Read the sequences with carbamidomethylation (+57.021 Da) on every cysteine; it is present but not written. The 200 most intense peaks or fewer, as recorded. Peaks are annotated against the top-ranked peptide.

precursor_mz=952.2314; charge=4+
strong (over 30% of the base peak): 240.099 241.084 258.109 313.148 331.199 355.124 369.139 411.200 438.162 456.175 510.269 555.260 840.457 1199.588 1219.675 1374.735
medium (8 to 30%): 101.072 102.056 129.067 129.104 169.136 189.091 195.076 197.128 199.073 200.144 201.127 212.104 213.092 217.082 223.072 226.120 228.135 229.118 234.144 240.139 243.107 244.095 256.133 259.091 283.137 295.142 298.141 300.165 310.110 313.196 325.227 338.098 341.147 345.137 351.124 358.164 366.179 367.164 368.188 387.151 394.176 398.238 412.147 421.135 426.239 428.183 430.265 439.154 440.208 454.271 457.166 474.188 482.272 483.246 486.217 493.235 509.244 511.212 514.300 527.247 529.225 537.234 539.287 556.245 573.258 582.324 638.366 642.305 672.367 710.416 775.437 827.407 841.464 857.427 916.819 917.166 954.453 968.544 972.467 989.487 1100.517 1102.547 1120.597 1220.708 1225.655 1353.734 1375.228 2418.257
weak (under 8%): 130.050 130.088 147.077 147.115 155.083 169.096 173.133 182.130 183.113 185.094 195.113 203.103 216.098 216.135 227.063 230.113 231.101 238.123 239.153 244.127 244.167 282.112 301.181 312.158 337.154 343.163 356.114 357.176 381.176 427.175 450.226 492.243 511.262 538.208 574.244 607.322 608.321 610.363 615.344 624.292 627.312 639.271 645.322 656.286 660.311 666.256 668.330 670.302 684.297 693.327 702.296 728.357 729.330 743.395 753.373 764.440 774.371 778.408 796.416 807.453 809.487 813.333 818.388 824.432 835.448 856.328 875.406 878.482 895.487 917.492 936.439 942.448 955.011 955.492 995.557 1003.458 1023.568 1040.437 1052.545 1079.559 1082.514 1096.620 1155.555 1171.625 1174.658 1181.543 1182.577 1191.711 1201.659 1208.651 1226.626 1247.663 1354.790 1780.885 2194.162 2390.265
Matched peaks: 147.115 (y1 +K) | 234.144 (y2 +S) | 331.199 (y3 +P) | 430.265 (y4 +V) | 615.344 (y6 +GQ) | 672.367 (y7 +G) | 743.395 (y8 +A) | 840.457 (y9 +P) | 968.544 (y10 +K) | 1096.620 (y11 +Q) | 1225.655 (y12 +E) | 1353.734 (y13 +K) | 775.437 (y15^2 +PV) | 2194.162 (y21) | 1374.735 (y27^2) | 916.819 (y27^3) | 258.109 (b2 +EQ) | 474.188 (b4 +DT) | 573.258 (b5 +V) | 702.296 (b6 +E) | 989.487 (b27^3) | 130.088 (y1-NH3) | 216.135 (y2-H2O) | 2418.257 (y23-H2O) | 240.099 (b2-H2O) | 241.084 (b2-NH3) | 355.124 (b3-H2O) | 356.114 (b3-NH3) | 456.175 (b4-H2O) | 813.333 (b7-H2O) | 1040.437 (b9-H2O) | 102.056 (a1) | 230.113 (a2) | 345.137 (a3) | 216.098 (internal GTG) | 226.120 (internal PAG) | 243.107 (internal GGQ) | 283.137 (internal PAGG) | 313.148 (internal PGTG) | 343.163 (internal DQV) | 357.176 (internal EQV) | 358.164 (internal VEE) | 369.139 (internal EEQ-H2O) | 387.151 (internal EEQ) | 411.200 (internal PAGGQ) | 486.217 (internal VEEQ) | 510.269 (internal PAGGQV) | 514.300 (internal KEQK) | 582.324 (internal PVKEQ) | 710.416 (internal PVKEQK) | 101.072 (imm Q) | 841.464 (y9 13C) | 1375.228 (y27^2 13C)
Putative peptide: EQDTVEEQVPGTGLESSKDQVPVKEQKPAGGQVPSK [90%]
Monoisotopic mass: 3804.9018 Da
Mass error: -1.4 ppm
Share of listed intensity explained: 42%
Backbone bonds with an ion: 19 of 35
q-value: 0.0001
Neutral mass: 3804.896 Da
Stretches of unproven order: E1-Q2, D3-T4, E7-V9, P10-E15, S16-V21, P22-V23, G31-Q32

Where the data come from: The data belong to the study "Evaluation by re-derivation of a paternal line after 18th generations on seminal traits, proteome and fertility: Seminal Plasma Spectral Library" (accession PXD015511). Sample: Oryctolagus cuniculus. Protease used: trypsin. MS/MS acquired on TripleTOF 5600.